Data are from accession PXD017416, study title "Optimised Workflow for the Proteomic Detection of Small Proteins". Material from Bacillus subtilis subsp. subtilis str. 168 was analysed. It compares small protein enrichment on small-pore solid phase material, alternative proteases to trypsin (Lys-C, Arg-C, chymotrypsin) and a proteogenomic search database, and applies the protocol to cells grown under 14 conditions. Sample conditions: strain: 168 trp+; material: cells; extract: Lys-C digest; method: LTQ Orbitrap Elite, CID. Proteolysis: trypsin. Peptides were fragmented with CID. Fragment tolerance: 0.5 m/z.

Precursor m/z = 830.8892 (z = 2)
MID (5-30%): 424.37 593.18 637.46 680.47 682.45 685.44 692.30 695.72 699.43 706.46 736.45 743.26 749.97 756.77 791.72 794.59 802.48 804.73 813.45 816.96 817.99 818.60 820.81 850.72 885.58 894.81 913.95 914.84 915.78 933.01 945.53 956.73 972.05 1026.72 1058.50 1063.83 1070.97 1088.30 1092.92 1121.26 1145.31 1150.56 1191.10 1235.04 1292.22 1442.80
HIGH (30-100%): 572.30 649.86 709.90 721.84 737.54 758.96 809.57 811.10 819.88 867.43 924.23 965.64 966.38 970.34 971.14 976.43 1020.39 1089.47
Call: [+43.0058]-TPEEVTEFLSEHIS (40%)
Observed mass: 1659.764 Da
Annotation: 572.30 y5+; 685.44 y6+; 758.96 y13++; 976.43 b8+; 1089.47 b9+; 1442.80 b12+; 721.84 b12++; 682.45 b6-H2O+